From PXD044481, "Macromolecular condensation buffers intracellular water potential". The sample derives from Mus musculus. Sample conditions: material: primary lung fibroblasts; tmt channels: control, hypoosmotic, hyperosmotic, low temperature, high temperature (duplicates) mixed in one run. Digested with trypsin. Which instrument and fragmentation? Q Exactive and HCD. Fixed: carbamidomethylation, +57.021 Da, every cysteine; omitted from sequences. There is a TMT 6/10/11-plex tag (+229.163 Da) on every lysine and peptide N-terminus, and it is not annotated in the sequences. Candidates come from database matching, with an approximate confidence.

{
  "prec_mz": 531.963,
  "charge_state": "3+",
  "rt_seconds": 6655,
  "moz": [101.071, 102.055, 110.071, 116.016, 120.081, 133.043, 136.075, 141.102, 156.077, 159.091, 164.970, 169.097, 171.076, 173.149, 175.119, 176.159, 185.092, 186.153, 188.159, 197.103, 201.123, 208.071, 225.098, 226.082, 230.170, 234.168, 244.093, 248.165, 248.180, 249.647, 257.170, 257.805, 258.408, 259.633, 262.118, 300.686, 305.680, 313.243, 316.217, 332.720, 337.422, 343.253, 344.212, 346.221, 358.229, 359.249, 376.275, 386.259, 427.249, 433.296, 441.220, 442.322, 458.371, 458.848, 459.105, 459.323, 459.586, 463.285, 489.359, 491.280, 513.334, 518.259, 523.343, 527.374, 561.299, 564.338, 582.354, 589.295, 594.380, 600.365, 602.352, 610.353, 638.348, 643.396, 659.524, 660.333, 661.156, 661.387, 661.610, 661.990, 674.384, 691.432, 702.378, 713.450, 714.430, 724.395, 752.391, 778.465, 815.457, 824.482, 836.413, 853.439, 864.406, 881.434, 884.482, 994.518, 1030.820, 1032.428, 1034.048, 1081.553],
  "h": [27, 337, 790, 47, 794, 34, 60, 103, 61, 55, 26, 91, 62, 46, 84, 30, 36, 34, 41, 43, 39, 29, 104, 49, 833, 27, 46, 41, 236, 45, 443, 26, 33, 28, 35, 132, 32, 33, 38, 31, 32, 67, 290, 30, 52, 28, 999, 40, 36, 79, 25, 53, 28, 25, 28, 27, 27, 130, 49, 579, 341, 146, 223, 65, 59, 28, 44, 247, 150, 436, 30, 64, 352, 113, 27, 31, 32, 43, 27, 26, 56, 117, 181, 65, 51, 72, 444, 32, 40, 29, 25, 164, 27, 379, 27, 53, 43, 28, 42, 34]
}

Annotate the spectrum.
376.275 = y1, 513.334 = y2, 257.170 = y2^2+, 600.365 = y3, 300.686 = y3^2+, 713.450 = y4, 344.212 = b1, 491.280 = b2, 638.348 = b3, 752.391 = b4, 881.434 = b5, 994.518 = b6, 1081.553 = b7, 359.249 = y1-NH3, 582.354 = y3-H2O, 824.482 = y5-H2O, 864.406 = b5-NH3, 316.217 = a1, 463.285 = a2, 610.353 = a3, 724.395 = a4, 853.439 = a5, 197.103 = SH-CO internal, 201.123 = LS internal, 225.098 = SH internal, 226.082 = NE-H2O internal, 244.093 = NE internal, 262.118 = FN internal, 102.055 = imm(E), 110.071 = imm(H), 120.081 = imm(F), 230.170 = tag ion

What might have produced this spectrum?
NFFNELSHK
Confidence: near certain, 99%

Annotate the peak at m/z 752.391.
The annotation at m/z 752.391 is b4, which stands for the first 4 residues (NFFN), charge 1+.